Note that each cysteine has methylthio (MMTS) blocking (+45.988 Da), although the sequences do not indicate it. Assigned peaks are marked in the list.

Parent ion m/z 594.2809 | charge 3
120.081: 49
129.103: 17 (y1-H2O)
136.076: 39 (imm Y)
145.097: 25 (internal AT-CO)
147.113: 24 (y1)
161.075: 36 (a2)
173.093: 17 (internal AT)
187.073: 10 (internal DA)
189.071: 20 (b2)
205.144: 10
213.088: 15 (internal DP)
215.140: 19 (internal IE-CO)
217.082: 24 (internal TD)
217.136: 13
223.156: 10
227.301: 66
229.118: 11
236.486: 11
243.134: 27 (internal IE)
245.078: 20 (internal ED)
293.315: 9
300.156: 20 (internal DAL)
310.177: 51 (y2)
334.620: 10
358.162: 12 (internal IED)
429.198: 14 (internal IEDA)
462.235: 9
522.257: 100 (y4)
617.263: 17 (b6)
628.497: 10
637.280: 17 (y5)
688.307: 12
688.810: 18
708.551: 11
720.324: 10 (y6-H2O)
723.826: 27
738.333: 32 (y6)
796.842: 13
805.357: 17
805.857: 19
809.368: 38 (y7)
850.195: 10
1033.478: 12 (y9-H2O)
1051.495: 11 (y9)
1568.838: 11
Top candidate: GMIEDALEIATDPDYK - 99%
Formula: C77H121N17O29S; Theoretical neutral mass: 1779.8237 Da; Precursor error: -1.6 ppm; Share of listed intensity explained: 64%; Backbone bonds with an ion: 9 of 15; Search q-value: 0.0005; Observed mass: 1779.821 Da; Residues the ladder does not order: G1-M2, I3-A6, E8-I9, P13-D14

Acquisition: Source species: Arabidopsis thaliana. The study tests whether the nine ATG8 isoforms of Arabidopsis thaliana have specialised functions, using a nonuple atg8 mutant complemented with single isoforms. Proximity labelling proteomics (TurboID fused to ATG8A or ATG8H, with TurboID alone as control) in seedlings under nitrogen starvation or control medium identifies isoform-specific interactors. Sample conditions: strain: Col-0; material: seedlings, 7-day-old; extract: streptavidin pull-down of biotinylated proteins, on-bead trypsin digest. Digestion of the proteins employed trypsin. Run on Orbitrap Exploris 480, fragmented with HCD.